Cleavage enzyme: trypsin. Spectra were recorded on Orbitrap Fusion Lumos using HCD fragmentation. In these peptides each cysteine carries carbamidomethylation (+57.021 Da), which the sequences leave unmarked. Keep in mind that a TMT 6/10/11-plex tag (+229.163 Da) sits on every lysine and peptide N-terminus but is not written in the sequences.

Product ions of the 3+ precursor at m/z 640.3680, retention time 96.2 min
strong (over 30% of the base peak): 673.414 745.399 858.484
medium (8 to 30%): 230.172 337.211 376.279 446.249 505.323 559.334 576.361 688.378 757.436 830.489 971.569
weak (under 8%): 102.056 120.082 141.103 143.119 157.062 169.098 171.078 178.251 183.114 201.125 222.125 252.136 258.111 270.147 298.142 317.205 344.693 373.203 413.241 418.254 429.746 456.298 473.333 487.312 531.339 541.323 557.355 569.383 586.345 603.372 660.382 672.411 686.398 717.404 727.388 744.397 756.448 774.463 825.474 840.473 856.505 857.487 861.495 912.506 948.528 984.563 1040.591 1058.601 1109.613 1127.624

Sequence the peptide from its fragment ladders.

From precursor m/z 640.3680 and charge 3+, the neutral mass comes to 1918.082 Da.

Starting from water plus a proton (19.018), the y series reads from the C-terminus:
y1 376.279: +357.261 = K(+229.16)
y2 505.323: +129.044 = E
y3 576.361: +71.038 = A
y4 673.414: +97.053 = P
y5 774.463: +101.049 = T
y6 861.495: +87.032 = S
y7 948.528: +87.033 = S
From the last y ion to the whole peptide (MH+): 970.56 = a gap (residues unknown)

For the b series, read from the N-terminus and start from a proton (1.007):
b1 317.205: +316.198 = S with the terminal +229.16
b2 446.249: +129.044 = E
b3 559.334: +113.085 = L/I
b4 688.378: +129.044 = E
b5 745.399: +57.021 = G
b6 858.484: +113.085 = L/I
b7 971.569: +113.085 = L/I
b8 1058.601: +87.032 = S

Match = SELEGILSSTPAEK, mass (calc.) = 1918.066 Da. Caveat: nothing in these steps tells L from I.

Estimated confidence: 99%
Labelled peaks:
102.056: imm(E)
141.103: int(PA-CO)
169.098: int(PA)
183.114: int(LS-H2O)
201.125: int(LS)
230.172: tag ion
252.136: int(TPA-H2O)
270.147: int(TPA)
298.142: int(PAE)
317.205: b1
337.211: y4++
376.279: y1
413.241: int(LEGI)
418.254: a2
446.249: b2
487.312: y2-H2O
505.323: y2
531.339: a3
541.323: b3-H2O
559.334: b3
576.361: y3
660.382: a4
673.414: y4
688.378: b4
717.404: a5
727.388: b5-H2O
745.399: b5
756.448: y5-H2O
757.436: y5-NH3
774.463: y5
830.489: a6
840.473: b6-H2O
858.484: b6
861.495: y6
948.528: y7
971.569: b7
1040.591: b8-H2O
1058.601: b8
1127.624: b9-H2O